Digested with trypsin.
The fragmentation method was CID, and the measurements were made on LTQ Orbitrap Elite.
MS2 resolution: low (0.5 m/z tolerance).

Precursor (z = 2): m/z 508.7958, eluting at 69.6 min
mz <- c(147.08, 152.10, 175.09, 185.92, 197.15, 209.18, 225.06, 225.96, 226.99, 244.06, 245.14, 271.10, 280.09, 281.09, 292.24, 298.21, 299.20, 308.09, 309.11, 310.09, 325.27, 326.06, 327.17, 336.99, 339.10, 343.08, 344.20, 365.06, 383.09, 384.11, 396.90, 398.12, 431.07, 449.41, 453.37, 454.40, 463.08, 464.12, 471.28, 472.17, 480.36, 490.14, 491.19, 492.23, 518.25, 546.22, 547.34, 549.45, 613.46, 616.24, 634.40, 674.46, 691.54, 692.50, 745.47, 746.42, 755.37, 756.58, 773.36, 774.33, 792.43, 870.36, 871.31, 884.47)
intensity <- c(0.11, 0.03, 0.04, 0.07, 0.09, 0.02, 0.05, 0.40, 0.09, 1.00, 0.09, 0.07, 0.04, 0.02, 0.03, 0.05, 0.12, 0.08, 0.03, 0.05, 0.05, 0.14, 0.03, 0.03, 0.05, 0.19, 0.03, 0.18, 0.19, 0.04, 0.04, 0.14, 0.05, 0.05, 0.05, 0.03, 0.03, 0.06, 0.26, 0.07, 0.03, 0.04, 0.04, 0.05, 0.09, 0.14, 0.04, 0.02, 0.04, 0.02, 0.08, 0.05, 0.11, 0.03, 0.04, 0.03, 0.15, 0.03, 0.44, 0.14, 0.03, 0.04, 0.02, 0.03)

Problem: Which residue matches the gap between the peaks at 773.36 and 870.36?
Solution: Peak-to-peak difference 97.00; matches proline (P), residue mass 97.05.

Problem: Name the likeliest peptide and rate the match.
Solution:
1. (-17.03)-QLTGYKVPK (confidence 99%)

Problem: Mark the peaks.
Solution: y1 (147.08) | a2 (197.15) | b2 (225.06) | y2-H2O (225.96) | y2 (244.06) | a3 (298.21) | b3-H2O (308.09) | y3-H2O (325.27) | b3 (326.06) | y3 (343.08) | b4-H2O (365.06) | b4 (383.09) | b4 M+1 (384.11) | y4 (471.28) | y4 M+1 (472.17) | a5 (518.25) | b5 (546.22) | b5 M+1 (547.34) | y5 (634.40) | y6 (691.54) | y6 M+1 (692.50) | b7-H2O (755.37) | b7 (773.36) | b7 M+1 (774.33) | y7 (792.43) | b8 (870.36) | b8 M+1 (871.31)

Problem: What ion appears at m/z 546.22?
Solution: The ion b5 gives the peak at m/z 546.22; it corresponds to the first 5 residues (QLTGY), charge 1+.

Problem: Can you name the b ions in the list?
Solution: b2, b3, b4, b5, b7 and b8.